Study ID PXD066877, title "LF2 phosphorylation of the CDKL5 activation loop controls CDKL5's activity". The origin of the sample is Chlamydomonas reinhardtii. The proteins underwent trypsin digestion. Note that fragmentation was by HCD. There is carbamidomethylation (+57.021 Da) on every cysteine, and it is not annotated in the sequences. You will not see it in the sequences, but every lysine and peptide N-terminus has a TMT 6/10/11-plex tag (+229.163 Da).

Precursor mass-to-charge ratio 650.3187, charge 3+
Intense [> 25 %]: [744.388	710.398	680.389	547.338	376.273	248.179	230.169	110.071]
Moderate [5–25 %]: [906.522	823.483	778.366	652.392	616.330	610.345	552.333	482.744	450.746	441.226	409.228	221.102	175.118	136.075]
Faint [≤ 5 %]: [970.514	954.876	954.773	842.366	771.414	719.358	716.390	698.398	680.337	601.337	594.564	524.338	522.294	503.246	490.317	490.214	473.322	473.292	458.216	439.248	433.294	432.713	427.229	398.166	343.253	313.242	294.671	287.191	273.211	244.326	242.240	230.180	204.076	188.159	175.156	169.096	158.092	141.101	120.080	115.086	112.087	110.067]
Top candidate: M[Oxidation]GS[Phospho]LQHM[Oxidation]LYGNK (99%)
PTMs: oxidation on M1, phosphorylation on S3 and oxidation on M7 | Theoretical neutral mass: 1947.9354 Da | Precursor error: -0.6 ppm | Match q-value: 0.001 | Protein match: EF-hand domain-containing protein (CHLRE_17g735750v5, A0A2K3CRD3) | Neutral mass: 1947.934 Da | Order taken from the database: M1-Q5
Fragment matches: imm H = 110.071, cleaved tag = 230.169, y4 = 710.398, y3 = 547.338, y1 = 376.273, b5-H3PO4 = 744.388, y5 = 823.483, y6-CH4SO = 906.522, b6-H3PO4^2+ = 441.226, b4-H3PO4 = 616.330, y11-NH3^2+ = 778.366, imm Y = 136.075, y2 = 490.317, b3-H3PO4 = 503.246, b5 = 842.366, b6^2+ = 490.214, y6 = 970.514, y2-NH3 = 473.292